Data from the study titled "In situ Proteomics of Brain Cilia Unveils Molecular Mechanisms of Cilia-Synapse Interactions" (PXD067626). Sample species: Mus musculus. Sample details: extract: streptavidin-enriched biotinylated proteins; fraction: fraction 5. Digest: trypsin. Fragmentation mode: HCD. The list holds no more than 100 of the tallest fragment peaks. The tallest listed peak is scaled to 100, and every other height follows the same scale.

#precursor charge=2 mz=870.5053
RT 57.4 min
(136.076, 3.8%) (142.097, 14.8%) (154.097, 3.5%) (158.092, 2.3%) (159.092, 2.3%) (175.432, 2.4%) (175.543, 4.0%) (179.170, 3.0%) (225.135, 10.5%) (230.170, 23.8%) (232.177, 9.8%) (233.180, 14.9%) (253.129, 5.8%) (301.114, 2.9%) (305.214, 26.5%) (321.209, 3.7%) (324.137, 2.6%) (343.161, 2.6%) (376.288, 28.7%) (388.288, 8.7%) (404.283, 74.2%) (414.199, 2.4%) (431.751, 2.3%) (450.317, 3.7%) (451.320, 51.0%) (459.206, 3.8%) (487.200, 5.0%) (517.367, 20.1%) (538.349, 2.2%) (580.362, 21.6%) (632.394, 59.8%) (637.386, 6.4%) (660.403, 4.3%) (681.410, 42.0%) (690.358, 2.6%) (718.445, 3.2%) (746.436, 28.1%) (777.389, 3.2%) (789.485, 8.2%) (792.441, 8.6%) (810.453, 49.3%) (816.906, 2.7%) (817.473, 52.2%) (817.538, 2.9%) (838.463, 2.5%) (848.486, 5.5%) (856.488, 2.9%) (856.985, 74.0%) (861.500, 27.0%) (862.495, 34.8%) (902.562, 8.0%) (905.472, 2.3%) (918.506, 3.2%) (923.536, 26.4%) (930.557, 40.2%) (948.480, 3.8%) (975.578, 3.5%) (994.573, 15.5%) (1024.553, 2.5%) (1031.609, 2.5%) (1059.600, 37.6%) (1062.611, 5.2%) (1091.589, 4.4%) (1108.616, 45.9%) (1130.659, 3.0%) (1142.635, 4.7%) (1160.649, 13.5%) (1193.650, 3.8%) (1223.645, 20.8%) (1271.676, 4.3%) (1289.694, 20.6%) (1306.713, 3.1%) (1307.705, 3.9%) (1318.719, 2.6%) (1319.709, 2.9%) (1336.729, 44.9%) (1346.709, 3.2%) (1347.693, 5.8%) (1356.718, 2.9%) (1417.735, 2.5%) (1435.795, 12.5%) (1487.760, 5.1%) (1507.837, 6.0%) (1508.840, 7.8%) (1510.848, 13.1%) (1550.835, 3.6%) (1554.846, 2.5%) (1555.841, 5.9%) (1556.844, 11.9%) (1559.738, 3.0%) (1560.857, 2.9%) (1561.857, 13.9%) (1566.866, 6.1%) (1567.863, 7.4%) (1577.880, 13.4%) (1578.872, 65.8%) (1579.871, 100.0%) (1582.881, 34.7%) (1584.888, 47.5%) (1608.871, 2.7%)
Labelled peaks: 451.320 = y1, 580.362 = y2, 681.410 = y3, 810.453 = y4, 923.536 = y5, 994.573 = y6, 1108.616 = y7, 1223.645 = y8, 1336.729 = y9, 404.283 = b1, 517.367 = b2, 632.394 = b3, 746.436 = b4, 817.473 = b5, 930.557 = b6, 1059.600 = b7, 1160.649 = b8, 1289.694 = b9, 792.441 = y4-18, 1091.589 = y7-17, 1318.719 = y9-18, 1319.709 = y9-17, 1142.635 = b8-18, 1271.676 = b9-18, 376.288 = a1, 718.445 = a4, 902.562 = a6, 1031.609 = a7, 861.500 = parent-18(2+), 301.114 = int(DNA), 343.161 = int(LDN), 414.199 = int(LDNA), 305.214 = intact tag
Candidate: (tmtpro)-VLDNAIETEK(tmtpro) 0.99
Modifications: a TMTpro tag on the N-terminus and a TMTpro tag on K10
Elemental formula: C64[13C]14H132N14[15N]4O25
Precursor error: -0.1 ppm
Backbone bonds with an ion: 9 of 9
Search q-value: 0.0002
Protein match: Spectrin beta chain, non-erythrocytic 1 (Sptbn1, Q62261)
Taxon: Mus musculus
Neutral mass: 1738.996 Da